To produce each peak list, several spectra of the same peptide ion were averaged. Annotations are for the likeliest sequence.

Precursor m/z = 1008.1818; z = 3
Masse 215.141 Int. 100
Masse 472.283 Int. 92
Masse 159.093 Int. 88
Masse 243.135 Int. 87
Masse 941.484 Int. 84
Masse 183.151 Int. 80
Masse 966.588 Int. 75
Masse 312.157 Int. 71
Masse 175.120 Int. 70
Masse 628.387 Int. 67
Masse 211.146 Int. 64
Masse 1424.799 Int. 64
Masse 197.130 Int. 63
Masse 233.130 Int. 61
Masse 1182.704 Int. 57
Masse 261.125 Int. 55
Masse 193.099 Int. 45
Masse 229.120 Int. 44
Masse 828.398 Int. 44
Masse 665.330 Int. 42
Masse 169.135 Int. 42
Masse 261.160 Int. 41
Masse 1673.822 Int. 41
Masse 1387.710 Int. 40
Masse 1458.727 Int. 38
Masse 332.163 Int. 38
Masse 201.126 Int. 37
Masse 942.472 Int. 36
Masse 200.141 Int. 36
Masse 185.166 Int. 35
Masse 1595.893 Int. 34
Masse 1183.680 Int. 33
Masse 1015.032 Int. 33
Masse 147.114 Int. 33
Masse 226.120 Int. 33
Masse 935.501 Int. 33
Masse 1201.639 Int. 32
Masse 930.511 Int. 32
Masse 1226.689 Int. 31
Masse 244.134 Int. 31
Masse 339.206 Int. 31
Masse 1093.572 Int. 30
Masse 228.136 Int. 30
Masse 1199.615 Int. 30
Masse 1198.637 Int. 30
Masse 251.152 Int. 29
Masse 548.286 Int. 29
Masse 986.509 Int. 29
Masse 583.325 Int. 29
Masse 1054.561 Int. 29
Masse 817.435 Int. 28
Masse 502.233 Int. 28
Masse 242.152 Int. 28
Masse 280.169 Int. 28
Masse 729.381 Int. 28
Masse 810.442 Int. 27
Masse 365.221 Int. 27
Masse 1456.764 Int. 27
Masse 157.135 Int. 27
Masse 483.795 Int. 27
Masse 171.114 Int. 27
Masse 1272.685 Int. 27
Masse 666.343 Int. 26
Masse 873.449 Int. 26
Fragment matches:
175.120	y1
226.120	y3²⁺
332.163	b5²⁺
548.286	b4
828.398	y15-H2O²⁺
873.449	b7-NH3
935.501	y7-H2O
1054.561	y8
1201.639	y9
1272.685	y10
1387.710	y11
1458.727	y12
1673.822	y15
Top candidate: RLYN(deam)DKVIAGFAGGTADAFTLFELFER, probability 90%
Matched intensity: 18%
Protein: ATP-dependent protease subunit HslV (hslV, P0A7B8)
Protein's organism: Escherichia coli

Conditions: Sample: Escherichia coli. For these spectra the fragmentation method was HCD.